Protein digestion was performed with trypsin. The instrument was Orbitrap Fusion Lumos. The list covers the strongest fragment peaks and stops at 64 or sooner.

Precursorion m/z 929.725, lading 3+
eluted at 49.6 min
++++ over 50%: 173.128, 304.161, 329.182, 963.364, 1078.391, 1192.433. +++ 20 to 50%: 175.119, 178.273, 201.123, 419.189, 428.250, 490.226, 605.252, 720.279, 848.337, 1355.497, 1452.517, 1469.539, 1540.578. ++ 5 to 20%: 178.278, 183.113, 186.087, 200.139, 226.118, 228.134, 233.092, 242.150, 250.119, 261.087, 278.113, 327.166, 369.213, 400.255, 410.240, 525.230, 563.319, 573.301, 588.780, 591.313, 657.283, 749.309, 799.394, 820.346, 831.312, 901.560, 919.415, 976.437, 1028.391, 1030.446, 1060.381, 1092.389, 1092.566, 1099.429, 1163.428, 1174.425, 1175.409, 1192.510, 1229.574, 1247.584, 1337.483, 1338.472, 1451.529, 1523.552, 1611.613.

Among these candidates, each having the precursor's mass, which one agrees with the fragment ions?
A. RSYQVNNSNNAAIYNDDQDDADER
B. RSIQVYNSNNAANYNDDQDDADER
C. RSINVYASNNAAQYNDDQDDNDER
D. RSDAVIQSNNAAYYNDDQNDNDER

Answer: B

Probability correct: 0.90
Fragment matches: 173.13 internal SI-CO; 175.12 y1; 183.11 internal SI-H2O; 186.09 internal NA; 200.14 internal QV-CO; 201.12 internal SI; 228.13 internal QV; 242.15 internal IQ; 250.12 internal YN-CO; 278.11 internal YN; 304.16 y2; 329.18 internal SIQ; 419.19 y3; 428.25 internal SIQV; 490.23 y4; 605.25 y5; 720.28 y6; 831.31 y7-NH3; 848.34 y7; 963.36 y8; 1060.38 y9-H2O; 1078.39 y9; 1174.43 y10-H2O; 1175.41 y10-NH3; 1192.43 y10; 1337.48 y11-H2O; 1338.47 y11-NH3; 1355.50 y11; 1451.53 y12-H2O; 1452.52 y12-NH3; 1469.54 y12; 1523.55 y13-NH3; 1540.58 y13; 1611.61 y14